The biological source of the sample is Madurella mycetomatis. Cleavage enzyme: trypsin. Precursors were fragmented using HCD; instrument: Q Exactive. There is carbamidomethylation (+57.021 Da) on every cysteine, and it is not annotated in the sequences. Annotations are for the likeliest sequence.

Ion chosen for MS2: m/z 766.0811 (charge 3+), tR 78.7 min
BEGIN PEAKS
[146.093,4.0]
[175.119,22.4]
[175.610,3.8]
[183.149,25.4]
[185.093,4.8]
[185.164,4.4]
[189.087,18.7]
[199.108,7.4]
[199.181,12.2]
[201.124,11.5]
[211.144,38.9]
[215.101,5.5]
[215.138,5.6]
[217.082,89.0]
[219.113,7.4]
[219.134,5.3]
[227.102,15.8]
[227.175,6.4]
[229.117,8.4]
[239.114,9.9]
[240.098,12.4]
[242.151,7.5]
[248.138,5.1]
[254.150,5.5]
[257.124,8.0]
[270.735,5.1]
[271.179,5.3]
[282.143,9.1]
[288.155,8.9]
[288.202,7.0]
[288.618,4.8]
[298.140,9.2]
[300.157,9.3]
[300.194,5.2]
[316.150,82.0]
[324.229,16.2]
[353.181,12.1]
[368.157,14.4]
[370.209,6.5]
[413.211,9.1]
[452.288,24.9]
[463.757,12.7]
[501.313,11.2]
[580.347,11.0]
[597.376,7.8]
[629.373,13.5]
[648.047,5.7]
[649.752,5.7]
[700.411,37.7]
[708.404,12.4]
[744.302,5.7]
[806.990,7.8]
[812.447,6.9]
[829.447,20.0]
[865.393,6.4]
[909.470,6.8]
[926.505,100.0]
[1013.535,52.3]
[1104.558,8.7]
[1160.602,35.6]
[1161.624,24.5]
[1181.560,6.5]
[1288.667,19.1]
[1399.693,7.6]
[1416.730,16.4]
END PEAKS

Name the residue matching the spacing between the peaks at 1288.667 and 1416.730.
With a residue mass of 128.059, glutamine (Q) matches the gap of 128.063.

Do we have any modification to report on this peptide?
None to report.

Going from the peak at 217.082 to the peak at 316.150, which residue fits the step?
Observed difference: 99.068. Matching residue: valine (V). Residue mass: 99.068.

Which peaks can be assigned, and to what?
- y1 +R, 175.12
- y2 +I, 288.20
- y4 +NV, 501.31
- y5 +Q, 629.37
- y6 +A, 700.41
- y7 +E, 829.45
- y8 +P, 926.51
- y8^2, 463.76
- y9 +S, 1013.54
- y10 +F, 1160.60
- y11 +Q, 1288.67
- y12 +Q, 1416.73
- b2 +TD, 217.08
- b3 +V, 316.15
- y2-17, 271.18
- y8-17, 909.47
- y12-17, 1399.69
- b3-18, 298.14
- a2, 189.09
- a3, 288.16
- int. IP-28, 183.15
- int. SP, 185.09
- int. PE-28, 199.11
- int. LL-28, 199.18
- int. IP, 211.14
- int. DV, 215.10
- int. PE, 227.10
- int. LL, 227.18
- int. LQ, 242.15
- int. QQ, 257.12
- int. IPL, 324.23
- int. LQQ, 370.21
- int. AQNV, 413.21
- int. PLLQ, 452.29
- int. PLLQQ, 580.35
- int. PLLQQQ, 708.40

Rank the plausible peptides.
* TDVIPLLQQQFSPEAQNVIR | high

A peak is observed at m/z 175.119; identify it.
The peak at m/z 175.119 belongs to y1, i.e. the last residue (R), charge 1+.

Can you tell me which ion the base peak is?
At m/z 926.505: y8, corresponding to the last 8 residues (PEAQNVIR), charge 1+.

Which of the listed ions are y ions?
y1, y2, y4, y5, y6, y7, y8, y9, y10, y11 and y12.